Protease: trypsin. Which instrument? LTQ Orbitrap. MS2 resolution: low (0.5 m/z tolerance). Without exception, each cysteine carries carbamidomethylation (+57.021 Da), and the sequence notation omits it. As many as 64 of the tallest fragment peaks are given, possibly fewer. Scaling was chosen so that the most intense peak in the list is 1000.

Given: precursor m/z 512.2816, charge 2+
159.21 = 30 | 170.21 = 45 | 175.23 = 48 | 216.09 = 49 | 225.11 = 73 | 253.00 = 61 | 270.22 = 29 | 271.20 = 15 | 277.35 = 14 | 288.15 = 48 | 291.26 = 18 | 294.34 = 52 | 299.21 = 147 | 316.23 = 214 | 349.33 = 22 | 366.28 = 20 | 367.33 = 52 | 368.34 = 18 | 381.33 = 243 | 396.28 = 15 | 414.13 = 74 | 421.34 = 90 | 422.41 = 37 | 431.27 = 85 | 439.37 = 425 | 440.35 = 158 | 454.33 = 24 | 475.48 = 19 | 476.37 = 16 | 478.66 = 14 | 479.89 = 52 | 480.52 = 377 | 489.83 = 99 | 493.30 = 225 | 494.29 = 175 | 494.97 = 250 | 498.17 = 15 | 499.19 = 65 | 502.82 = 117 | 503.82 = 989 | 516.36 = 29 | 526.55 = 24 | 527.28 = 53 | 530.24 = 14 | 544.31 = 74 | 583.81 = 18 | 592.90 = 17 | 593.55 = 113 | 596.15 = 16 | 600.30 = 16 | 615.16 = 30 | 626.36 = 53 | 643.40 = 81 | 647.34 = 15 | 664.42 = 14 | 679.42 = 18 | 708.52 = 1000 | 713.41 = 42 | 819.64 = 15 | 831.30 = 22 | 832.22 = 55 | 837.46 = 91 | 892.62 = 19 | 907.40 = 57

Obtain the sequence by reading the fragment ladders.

Precursor m/z 512.2816 at 2+ works out to 1022.549 Da neutral mass.

From a start of water plus a proton (19.018), the y ions read from the C-terminal end:
y2 294.34: +275.32 = a gap that may be C(+57.02) + D, or F + K/Q, or K/Q + M(+15.99) (this step gives no order)
y3 381.33: +86.99 = S
y4 480.52: +99.19 = V
y5 593.55: +113.03 = L/I
y6 708.52: +114.97 = D
y7 837.46: +128.94 = E
From: last y ion; to: whole peptide (MH+); difference: 186.10 = W

b ions in order from the N-terminus, measured from a proton (1.007):
b2 316.23: +315.22 = a gap that may be E + W (this step gives no order)
b3 431.27: +115.04 = D
b4 544.31: +113.04 = L/I
b5 643.40: +99.09 = V
The last b ion falls 362.15 short of MH+ minus water, which corresponds to unidentified residues

Sequence with mass gaps: WEDLVS[275.32 Da]. L = Leu or Ile.

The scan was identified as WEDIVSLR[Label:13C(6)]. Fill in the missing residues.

275.32: LR[Label:13C(6)], 275.205 by calculation
Its calculated mass is 1022.549 Da, and the precursor gives 1022.549.

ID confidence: 0.99
Labelled peaks:
- a2, 288.15
- y2, 294.34
- b2-NH3, 299.21
- b2, 316.23
- y3, 381.33
- b3, 431.27
- y4, 480.52
- a4, 516.36
- b4, 544.31
- y5, 593.55
- b5, 643.40
- y6, 708.52
- b6-NH3, 713.41
- y7, 837.46